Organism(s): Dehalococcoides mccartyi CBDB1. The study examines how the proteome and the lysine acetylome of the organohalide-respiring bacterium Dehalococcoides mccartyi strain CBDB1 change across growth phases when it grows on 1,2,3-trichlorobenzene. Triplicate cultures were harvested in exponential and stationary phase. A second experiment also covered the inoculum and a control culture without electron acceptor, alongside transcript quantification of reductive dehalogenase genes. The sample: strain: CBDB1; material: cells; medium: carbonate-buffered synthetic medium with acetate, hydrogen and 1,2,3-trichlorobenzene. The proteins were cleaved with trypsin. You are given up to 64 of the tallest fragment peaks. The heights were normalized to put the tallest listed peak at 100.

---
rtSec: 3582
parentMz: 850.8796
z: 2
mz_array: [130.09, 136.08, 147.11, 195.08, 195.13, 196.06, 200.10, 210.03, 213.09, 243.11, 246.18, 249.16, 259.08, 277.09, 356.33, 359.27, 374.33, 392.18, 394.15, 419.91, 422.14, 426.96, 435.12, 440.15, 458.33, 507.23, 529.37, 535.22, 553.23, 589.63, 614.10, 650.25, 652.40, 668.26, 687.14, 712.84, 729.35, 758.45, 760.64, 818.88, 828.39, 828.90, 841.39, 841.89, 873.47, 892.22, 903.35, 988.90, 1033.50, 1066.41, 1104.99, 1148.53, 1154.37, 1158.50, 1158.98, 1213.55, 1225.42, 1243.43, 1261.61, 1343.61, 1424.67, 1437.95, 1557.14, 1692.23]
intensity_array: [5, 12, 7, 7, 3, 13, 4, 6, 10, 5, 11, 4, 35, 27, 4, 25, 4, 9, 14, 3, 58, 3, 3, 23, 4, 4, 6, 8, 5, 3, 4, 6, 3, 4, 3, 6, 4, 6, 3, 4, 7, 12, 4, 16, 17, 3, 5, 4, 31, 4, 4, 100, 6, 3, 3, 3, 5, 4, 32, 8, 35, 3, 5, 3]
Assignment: EM(+15.99)YLDC(+57.02)DNDAVLVK
Confidence in the match: 99%
PTMs: oxidation on M2 and carbamidomethylation on C6
Mass error: +0.8 ppm
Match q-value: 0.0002
Species: Dehalococcoides mccartyi
Assigned peaks:
| m/z | ion |
|---|---|
| 130.09 | y1-NH3 |
| 136.08 | imm. Y |
| 147.11 | y1 |
| 213.09 | b2-CH4SO |
| 246.18 | y2 |
| 259.08 | b2-H2O |
| 277.09 | b2 |
| 359.27 | y3 |
| 392.18 | int(YLD) |
| 422.14 | b3-H2O |
| 440.15 | b3 |
| 458.33 | y4 |
| 529.37 | y5 |
| 535.22 | b4-H2O |
| 553.23 | b4 |
| 650.25 | b5-H2O |
| 668.26 | b5 |
| 712.84 | y12++ |
| 758.45 | y7 |
| 818.88 | precursor-CH4SO++ |
| 873.47 | y8 |
| 1033.50 | y9 |
| 1148.53 | y10 |
| 1154.37 | b9-H2O |
| 1225.42 | b10-H2O |
| 1243.43 | b10 |
| 1261.61 | y11 |
| 1424.67 | y12 |